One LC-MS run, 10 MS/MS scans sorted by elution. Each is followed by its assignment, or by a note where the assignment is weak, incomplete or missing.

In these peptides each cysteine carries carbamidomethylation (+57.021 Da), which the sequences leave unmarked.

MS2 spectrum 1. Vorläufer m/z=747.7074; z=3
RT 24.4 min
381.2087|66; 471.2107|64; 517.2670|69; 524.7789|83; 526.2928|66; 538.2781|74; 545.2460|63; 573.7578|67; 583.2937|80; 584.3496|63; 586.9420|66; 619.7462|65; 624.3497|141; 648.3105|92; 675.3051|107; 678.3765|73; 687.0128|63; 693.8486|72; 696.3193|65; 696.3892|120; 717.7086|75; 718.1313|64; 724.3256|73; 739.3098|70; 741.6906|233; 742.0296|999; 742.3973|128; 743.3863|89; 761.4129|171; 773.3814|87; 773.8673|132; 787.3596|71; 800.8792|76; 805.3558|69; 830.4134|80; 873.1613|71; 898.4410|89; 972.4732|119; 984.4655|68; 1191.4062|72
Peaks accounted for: {"381.2087": "y6^2", "517.2670": "b9^2", "524.7789": "y9^2", "583.2937": "b5", "624.3497": "y5", "675.3051": "b12-H2O^2", "678.3765": "b6-H2O", "696.3193": "y12-NH3^2", "696.3892": "b6", "741.6906": "p-H2O^3", "742.0296": "p-NH3^3", "761.4129": "y6", "773.3814": "y13^2", "800.8792": "b14-NH3^2", "898.4410": "y15^2", "984.4655": "b17^2"}
Best hit: QGIFHIHEACSSIHVNHVR
Match confidence: 0.90
Calculated mass: 2240.1021 Da
Intensity explained: 57%
Bond coverage: 8 of 18

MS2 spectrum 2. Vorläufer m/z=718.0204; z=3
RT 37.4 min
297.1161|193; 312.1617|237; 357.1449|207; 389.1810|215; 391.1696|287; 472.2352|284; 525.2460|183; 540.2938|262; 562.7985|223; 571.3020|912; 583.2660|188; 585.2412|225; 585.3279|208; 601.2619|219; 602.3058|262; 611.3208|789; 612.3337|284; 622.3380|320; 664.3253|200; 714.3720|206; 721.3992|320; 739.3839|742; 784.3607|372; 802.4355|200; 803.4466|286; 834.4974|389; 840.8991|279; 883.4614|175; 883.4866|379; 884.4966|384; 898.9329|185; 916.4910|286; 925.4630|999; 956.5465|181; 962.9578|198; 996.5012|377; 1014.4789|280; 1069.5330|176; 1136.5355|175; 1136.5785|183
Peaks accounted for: {"472.2352": "b4", "540.2938": "y4", "585.3279": "b5", "611.3208": "y5", "714.3720": "b6", "739.3839": "y6", "784.3607": "y15^2", "840.8991": "y16^2", "925.4630": "y7", "996.5012": "y8", "1014.4789": "b10"}
Best hit: LDKDLEGAGDAAAWQAEHVR
Match confidence: 0.90
Calculated mass: 2151.0345 Da
Intensity explained: 38%
Bond coverage: 9 of 19

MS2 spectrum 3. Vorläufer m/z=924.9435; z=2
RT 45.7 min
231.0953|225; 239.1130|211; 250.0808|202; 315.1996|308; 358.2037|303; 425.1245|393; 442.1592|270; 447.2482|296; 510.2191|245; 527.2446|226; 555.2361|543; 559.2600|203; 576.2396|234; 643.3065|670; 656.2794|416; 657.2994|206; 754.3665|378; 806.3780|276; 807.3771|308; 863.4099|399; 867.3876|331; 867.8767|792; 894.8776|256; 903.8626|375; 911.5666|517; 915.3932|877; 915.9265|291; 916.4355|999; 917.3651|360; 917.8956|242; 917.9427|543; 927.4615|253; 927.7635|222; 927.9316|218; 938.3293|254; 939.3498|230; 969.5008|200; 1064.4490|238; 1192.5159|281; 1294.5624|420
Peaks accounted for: {"239.1130": "b2", "358.2037": "y3-NH3", "576.2396": "b5", "911.5666": "y8", "915.9265": "p-H2O^2", "916.4355": "p-NH3^2", "938.3293": "b8"}
Best hit: THSSYCSDPNLVLDLK
Match confidence: 0.60
Also possible: other (0.40)

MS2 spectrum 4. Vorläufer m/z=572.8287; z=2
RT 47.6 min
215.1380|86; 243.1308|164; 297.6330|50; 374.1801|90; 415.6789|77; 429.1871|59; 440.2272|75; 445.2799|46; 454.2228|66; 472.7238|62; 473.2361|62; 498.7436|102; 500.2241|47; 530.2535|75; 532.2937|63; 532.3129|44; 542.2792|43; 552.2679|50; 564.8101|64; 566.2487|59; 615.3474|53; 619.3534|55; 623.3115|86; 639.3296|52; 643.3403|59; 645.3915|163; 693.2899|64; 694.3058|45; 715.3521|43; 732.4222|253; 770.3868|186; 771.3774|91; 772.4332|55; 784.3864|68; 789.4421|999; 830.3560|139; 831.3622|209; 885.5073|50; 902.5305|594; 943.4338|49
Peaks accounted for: {"215.1380": "a2", "243.1308": "b2", "445.2799": "y4", "532.3129": "y5", "645.3915": "y6", "732.4222": "y7", "772.4332": "y8-NH3", "789.4421": "y8", "885.5073": "y9-NH3", "902.5305": "y9"}
Best hit: EIIGSLSNAIK
Match confidence: 0.99
Calculated mass: 1143.6499 Da
Intensity explained: 52%
Bond coverage: 6 of 10

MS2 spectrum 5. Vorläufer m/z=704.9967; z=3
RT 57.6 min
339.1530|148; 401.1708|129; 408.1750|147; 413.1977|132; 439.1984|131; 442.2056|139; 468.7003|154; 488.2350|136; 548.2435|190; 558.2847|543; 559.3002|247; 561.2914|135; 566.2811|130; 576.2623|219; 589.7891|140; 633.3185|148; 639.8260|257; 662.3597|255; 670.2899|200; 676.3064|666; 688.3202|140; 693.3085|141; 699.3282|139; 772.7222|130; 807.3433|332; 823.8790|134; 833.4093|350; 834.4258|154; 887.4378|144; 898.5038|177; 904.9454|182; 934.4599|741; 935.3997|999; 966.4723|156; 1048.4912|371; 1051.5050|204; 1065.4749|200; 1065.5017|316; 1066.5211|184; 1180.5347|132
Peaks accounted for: {"401.1708": "b3", "548.2435": "b4", "558.2847": "y5", "589.7891": "y10^2", "676.3064": "b5", "688.3202": "y6-NH3", "699.3282": "p-NH3^3", "807.3433": "b6", "833.4093": "y7", "934.4599": "y8", "935.3997": "b7", "1048.4912": "b8", "1065.5017": "y9"}
Best hit: REDFQMQLMTQFPNAEK
Match confidence: 0.99
Calculated mass: 2111.9768 Da
Intensity explained: 53%
Bond coverage: 9 of 16

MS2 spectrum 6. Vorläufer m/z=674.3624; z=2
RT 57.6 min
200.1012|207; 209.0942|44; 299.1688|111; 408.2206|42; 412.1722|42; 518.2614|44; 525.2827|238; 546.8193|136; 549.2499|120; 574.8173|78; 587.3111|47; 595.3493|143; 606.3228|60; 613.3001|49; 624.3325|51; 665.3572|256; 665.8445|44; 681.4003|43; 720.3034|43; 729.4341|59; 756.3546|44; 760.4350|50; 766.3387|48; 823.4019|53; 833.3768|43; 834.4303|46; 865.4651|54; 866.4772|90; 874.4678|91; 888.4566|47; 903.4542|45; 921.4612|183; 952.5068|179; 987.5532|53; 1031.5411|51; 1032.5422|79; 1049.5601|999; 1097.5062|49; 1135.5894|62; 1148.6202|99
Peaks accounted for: {"200.1012": "b2", "299.1688": "b3", "408.2206": "y3", "525.2827": "y10^2", "574.8173": "y11^2", "665.3572": "y6", "665.8445": "p-NH3^2", "760.4350": "y7-H2O", "865.4651": "y8", "952.5068": "y9", "1031.5411": "y10-H2O", "1032.5422": "y10-NH3", "1049.5601": "y10", "1148.6202": "y11"}
Best hit: AQVPSSLGSLFNK
Match confidence: 0.99
Calculated mass: 1346.7194 Da
Intensity explained: 59%
Bond coverage: 6 of 12

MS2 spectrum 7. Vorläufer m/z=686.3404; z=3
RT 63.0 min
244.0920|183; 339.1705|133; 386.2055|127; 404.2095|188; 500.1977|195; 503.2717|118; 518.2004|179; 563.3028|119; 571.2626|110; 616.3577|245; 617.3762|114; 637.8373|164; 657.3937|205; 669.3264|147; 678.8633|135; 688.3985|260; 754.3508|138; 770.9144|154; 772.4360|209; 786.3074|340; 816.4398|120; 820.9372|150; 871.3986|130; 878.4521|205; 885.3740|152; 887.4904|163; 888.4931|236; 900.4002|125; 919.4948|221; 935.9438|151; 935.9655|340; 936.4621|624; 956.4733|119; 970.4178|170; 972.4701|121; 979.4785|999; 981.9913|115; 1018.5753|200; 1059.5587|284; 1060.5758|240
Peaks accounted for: {"386.2055": "y4-H2O", "404.2095": "y4", "500.1977": "b5-H2O", "518.2004": "b5", "616.3577": "y6", "816.4398": "y8", "820.9372": "y16^2", "878.4521": "y17^2", "885.3740": "b8", "887.4904": "y9", "935.9655": "y18^2", "936.4621": "y18^2 M+1", "979.4785": "y19^2", "1059.5587": "y11"}
Best hit: VSDDTVMHLATAEALVEAGK
Match confidence: 0.99
Calculated mass: 2056.0147 Da
Intensity explained: 48%
Bond coverage: 11 of 19

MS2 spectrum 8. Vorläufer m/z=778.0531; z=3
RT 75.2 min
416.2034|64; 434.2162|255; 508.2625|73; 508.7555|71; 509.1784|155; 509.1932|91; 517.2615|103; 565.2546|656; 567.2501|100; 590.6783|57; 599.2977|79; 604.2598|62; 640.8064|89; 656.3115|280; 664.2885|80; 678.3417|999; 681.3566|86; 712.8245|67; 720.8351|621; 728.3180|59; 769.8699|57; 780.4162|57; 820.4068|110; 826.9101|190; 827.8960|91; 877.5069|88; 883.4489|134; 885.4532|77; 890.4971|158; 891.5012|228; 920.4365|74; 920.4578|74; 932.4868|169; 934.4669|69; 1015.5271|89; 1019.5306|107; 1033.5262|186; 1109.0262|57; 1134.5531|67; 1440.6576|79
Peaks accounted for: {"599.2977": "b10^2", "656.3115": "b11^2", "664.2885": "y5-H2O", "720.8351": "b12^2", "780.4162": "b7", "1440.6576": "b12"}
Best hit: KAKPPEECKENELPYGWEK
Match confidence: 0.60
Also possible: other (0.40)
Likely co-fragmented peptide: IPIHNEDITYDELVLMMQR (3+, m/z 777.38): y3 434.2162, y4 565.2546, y8 1019.5306, b9 1033.5262, y9 1134.5531

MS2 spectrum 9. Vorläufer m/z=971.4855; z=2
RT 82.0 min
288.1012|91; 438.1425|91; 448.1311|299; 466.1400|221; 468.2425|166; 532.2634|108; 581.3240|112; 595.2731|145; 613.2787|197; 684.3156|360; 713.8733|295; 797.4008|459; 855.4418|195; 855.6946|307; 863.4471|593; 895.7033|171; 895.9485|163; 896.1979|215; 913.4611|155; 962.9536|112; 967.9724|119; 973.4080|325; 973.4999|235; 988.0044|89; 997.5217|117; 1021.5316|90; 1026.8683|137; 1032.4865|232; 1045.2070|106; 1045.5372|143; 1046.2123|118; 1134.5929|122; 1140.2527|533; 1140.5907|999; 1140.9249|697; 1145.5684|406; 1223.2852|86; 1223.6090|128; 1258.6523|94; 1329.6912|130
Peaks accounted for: {"468.2425": "internal PLDAA", "532.2634": "y4", "581.3240": "internal PLDAAI", "595.2731": "b6-H2O", "613.2787": "b6", "684.3156": "b7", "797.4008": "b8", "863.4471": "y15^2", "1021.5316": "b10-H2O", "1032.4865": "y8", "1145.5684": "y9", "1258.6523": "y10", "1329.6912": "y11"}
Best hit: SEPLDAAIIEEELDELR
Match confidence: 0.90
Calculated mass: 1940.9579 Da
Intensity explained: 33%
Bond coverage: 6 of 16

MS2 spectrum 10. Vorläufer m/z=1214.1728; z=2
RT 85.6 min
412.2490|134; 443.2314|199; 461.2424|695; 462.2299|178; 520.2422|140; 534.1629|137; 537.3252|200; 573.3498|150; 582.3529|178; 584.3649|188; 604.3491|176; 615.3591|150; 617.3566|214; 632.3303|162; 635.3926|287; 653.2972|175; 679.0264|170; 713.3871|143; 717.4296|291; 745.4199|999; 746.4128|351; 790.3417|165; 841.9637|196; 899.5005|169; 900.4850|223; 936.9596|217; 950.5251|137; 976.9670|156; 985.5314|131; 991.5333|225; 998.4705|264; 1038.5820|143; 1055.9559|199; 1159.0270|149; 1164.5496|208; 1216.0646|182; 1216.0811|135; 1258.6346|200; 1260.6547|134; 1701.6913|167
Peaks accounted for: {"462.2299": "internal YGIQ", "617.3566": "y5", "632.3303": "b6", "745.4199": "b7", "841.9637": "y15^2", "899.5005": "y8", "1038.5820": "b10-H2O", "1258.6346": "y11"}
Best hit: LYGIQGIPTLIMLDPQGEVITR
Match confidence: 0.60
Also possible: other (0.40)

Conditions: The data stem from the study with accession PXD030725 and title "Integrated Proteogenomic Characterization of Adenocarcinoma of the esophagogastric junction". Source organism: Homo sapiens. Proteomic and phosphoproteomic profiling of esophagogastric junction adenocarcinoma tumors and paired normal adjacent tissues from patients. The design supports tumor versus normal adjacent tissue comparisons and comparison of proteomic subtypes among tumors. Sample details: material: esophagogastric junction tissue. Peptides were generated by digestion with trypsin. The peptides were measured on autoflex.